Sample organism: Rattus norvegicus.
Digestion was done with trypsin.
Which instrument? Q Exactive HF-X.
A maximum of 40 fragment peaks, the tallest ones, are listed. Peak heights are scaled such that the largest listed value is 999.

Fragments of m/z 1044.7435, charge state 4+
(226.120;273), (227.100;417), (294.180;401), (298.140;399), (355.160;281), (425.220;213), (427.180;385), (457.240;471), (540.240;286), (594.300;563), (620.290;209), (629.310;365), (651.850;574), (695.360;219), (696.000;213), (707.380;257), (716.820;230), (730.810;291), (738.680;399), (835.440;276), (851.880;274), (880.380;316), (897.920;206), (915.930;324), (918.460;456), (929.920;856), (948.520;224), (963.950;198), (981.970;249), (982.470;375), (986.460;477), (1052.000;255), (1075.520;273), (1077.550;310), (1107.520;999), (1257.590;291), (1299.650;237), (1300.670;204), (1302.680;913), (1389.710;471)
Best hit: STVHDQEHIM[+15.9949]EHLEGVINQPEAEM[+15.9949]SPQELQLHYFK, 98%
Modified residues: oxidation on M10 and oxidation on M24
Chemical formula: C181H275N49O61S2
Mass error: +2.0 ppm
Intensity explained: 77%
Bonds covered: 17 of 34
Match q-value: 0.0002
Organism: Rattus norvegicus
Measured neutral mass: 4174.945 Da
Peak assignments:
ion	m/z
int(QP)	226.120
int(PE)	227.100
y2	294.180
int(PEA)	298.140
int(QPE)	355.160
b4	425.220
int(PEAE)	427.180
y3	457.240
b5	540.240
y4	594.300
b16+++	620.290
y10++	651.850
y11++	695.360
b18+++	696.000
y5	707.380
b12++	730.810
b19+++	738.680
y6	835.440
b14++	851.880
b15++	880.380
b16++	929.920
y7	948.520
y16++	981.970
y16++ isotope	982.470
b17++	986.460
b19++	1107.520
y10	1302.680
y11	1389.710